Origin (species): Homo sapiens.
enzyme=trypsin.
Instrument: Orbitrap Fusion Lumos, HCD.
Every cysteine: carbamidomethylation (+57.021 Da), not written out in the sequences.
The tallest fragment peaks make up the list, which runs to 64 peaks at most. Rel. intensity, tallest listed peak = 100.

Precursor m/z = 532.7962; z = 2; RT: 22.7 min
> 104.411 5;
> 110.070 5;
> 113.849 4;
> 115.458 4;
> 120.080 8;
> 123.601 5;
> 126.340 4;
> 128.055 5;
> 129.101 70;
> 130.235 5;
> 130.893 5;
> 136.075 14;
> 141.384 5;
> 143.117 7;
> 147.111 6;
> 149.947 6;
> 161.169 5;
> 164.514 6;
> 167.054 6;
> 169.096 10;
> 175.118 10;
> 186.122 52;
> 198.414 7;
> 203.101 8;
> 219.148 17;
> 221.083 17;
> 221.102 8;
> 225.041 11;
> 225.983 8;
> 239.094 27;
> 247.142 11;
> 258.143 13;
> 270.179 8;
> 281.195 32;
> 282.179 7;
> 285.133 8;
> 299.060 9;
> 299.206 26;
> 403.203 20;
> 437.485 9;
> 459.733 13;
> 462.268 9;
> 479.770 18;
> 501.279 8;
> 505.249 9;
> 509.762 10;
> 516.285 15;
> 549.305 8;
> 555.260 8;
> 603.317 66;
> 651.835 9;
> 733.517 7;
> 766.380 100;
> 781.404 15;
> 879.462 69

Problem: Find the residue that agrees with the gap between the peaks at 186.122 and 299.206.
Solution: Peak-to-peak difference 113.084; matches leucine or isoleucine (L/I), residue mass 113.084.

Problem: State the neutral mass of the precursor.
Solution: The expression (m/z − 1.00728) × 2 evaluates to 1063.578 Da.

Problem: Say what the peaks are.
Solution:
- y_1 +R, 175.118
- y_4 +GNG, 403.203
- y_5 +L, 516.285
- y_6 +S, 603.317
- y_7 +Y, 766.380
- y_8 +L, 879.462
- b_2 +GK, 186.122
- b_3 +L, 299.206
- b_4 +Y, 462.268
- b_5 +S, 549.305
- b_2-NH3, 169.096
- b_3-H2O, 281.195
- b_3-NH3, 282.179
- internal SLG, 258.143
- imm. Y, 136.075

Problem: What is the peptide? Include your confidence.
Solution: GKLYSLGNGR
ID confidence: confident, 99%

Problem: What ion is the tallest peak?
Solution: The signal at m/z 766.380 is annotated y_7: the last 7 residues (YSLGNGR), charge 1+.

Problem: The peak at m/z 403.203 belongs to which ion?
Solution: It is y_4 at m/z 403.203: the last 4 residues (GNGR), charge 1+.